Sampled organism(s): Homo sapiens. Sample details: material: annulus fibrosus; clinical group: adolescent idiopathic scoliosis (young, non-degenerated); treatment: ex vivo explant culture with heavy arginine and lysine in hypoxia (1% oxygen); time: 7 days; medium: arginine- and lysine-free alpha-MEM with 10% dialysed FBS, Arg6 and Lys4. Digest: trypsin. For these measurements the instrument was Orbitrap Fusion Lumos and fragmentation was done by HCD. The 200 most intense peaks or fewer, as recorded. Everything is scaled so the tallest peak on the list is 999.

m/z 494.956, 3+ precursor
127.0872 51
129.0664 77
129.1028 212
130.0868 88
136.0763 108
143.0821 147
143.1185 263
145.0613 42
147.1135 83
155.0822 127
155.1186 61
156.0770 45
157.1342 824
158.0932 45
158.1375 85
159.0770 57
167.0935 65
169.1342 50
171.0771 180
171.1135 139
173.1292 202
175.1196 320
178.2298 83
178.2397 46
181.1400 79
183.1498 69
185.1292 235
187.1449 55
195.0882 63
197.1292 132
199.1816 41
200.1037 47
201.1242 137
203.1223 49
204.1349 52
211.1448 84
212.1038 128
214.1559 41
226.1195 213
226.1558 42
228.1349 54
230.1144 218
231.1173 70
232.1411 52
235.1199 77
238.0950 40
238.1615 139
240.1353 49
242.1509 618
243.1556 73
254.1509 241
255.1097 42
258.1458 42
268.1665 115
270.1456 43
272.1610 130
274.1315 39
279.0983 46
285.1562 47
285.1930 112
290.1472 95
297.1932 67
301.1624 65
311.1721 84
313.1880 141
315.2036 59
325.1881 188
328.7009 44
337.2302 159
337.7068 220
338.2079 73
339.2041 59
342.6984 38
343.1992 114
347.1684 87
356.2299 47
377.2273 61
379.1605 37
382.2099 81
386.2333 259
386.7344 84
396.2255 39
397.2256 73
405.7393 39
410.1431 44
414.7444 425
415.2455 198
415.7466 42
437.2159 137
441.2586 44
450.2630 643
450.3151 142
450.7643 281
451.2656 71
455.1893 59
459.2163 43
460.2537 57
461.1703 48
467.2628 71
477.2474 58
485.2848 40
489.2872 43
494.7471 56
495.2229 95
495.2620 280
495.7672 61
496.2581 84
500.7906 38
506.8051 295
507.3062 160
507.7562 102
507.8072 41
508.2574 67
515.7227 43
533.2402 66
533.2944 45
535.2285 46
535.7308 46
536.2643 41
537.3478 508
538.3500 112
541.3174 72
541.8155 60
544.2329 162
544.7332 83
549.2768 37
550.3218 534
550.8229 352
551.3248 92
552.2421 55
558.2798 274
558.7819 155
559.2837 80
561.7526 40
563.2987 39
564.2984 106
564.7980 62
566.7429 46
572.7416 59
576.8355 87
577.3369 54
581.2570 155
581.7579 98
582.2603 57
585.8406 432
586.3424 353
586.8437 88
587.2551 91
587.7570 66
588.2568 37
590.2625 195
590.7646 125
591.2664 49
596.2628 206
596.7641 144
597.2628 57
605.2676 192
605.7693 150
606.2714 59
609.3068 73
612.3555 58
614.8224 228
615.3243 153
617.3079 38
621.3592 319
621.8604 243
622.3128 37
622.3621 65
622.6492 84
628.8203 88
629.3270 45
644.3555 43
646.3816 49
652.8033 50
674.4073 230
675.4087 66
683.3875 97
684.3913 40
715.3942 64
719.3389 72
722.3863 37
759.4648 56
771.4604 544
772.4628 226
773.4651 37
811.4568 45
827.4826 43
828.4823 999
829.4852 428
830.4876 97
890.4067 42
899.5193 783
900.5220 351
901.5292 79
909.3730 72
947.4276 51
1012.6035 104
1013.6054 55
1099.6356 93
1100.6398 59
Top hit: AGLAASLAGPHSIVGR[Label:13C(6)]
Assignment confidence: 99%
Mods: a heavy SILAC label on R16
Theoretical neutral mass: 1481.8410 Da
Intensity explained: 62%
Backbone bonds with an ion: 14 of 15
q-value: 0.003
Protein match: Extracellular superoxide dismutase [Cu-Zn] (SOD3, P08294)
Neutral mass: 1481.846 Da
Order not shown by the fragments: A1-G2
Explained peaks:
m/z 828.48: y8
m/z 157.13: LA-CO internal
m/z 899.52: y9
m/z 450.26: y9++
m/z 242.15: b3
m/z 771.46: y7
m/z 550.32: y11++
m/z 537.35: y5
m/z 585.84: y12++
m/z 829.49: y8 isotope
m/z 414.74: y8++
m/z 586.34: y12++ isotope
m/z 550.82: y11++ isotope
m/z 900.52: y9 isotope
m/z 621.36: y13++
m/z 506.81: y10++
m/z 450.76: y9++ isotope
m/z 143.12: GL-CO internal
m/z 386.23: y7++
m/z 621.86: y13++ isotope
m/z 254.15: ASL-H2O internal
m/z 185.13: LA internal
m/z 674.41: y6
m/z 772.46: y7 isotope
m/z 337.71: y6++
m/z 230.11: AAS internal
m/z 226.12: AGP internal
m/z 173.13: SL-CO internal
m/z 415.25: y8++ isotope
m/z 507.31: y10++ isotope
m/z 337.23: y3
m/z 143.08: AA internal
m/z 450.32: y4
m/z 313.19: b4
m/z 171.11: GL internal
m/z 238.16: y2
m/z 201.12: SL internal
m/z 272.16: ASL internal
m/z 212.10: AAS-H2O internal
m/z 155.08: GP internal
m/z 343.20: LAAS internal
m/z 538.35: y5 isotope
m/z 285.19: a4
m/z 1012.60: y10
m/z 830.49: y8 2nd isotope
m/z 1099.64: y11
m/z 551.32: y11++ 2nd isotope
m/z 586.84: y12++ 2nd isotope
m/z 576.84: y12-H2O++
m/z 158.14: LA-CO internal isotope
m/z 386.73: y7++ isotope
m/z 901.53: y9 2nd isotope
m/z 181.14: y1
m/z 129.07: b2
m/z 235.12: PH internal
m/z 243.16: b3 isotope
m/z 338.21: y6++ isotope
m/z 541.32: y11-H2O++
m/z 451.27: y9++ 2nd isotope
m/z 231.12: AAS internal isotope
m/z 675.41: y6 isotope
m/z 622.36: y13++ 2nd isotope
m/z 377.23: y7-H2O++
m/z 541.82: y11-H2O++ isotope
m/z 339.20: LAGP internal
m/z 1100.64: y11 isotope
m/z 612.36: y13-H2O++
m/z 159.08: AS internal
m/z 1013.61: y10 isotope
m/z 577.34: y12-H2O++ isotope
m/z 127.09: GP-CO internal
m/z 811.46: y8-NH3
m/z 328.70: y6-H2O++
m/z 441.26: y9-H2O++
m/z 415.75: y8++ 2nd isotope
m/z 507.81: y10++ 2nd isotope
m/z 214.16: a3
m/z 405.74: y8-H2O++
m/z 773.47: y7 2nd isotope